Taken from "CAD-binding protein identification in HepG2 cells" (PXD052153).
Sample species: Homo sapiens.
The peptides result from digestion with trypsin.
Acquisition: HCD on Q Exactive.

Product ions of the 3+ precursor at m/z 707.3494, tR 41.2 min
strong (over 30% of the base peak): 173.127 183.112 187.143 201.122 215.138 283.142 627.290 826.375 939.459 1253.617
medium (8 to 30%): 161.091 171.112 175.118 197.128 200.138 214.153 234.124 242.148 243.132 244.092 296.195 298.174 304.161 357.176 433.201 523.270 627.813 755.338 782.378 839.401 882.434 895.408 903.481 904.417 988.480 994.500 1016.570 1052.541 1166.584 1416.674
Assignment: VTLENFYSNLIAQH[+57.0215]EER
Assignment confidence: 75%
Measured neutral mass: 2119.026 Da
Assignments:
173.127,a2
175.118,y1
183.112,b2-H2O
187.143,int(TL-CO)
197.128,int(TL-H2O)
201.122,b2
215.138,int(TL)
243.132,int(LE)
244.092,int(EN)
296.195,b3-H2O
304.161,y2
357.176,int(LEN)
433.201,y3
755.338,y5
782.378,y12++
826.375,y6
839.401,y13++
895.408,y14-NH3++
939.459,y7
1052.541,y8
1166.584,y9
1253.617,y10
1416.674,y11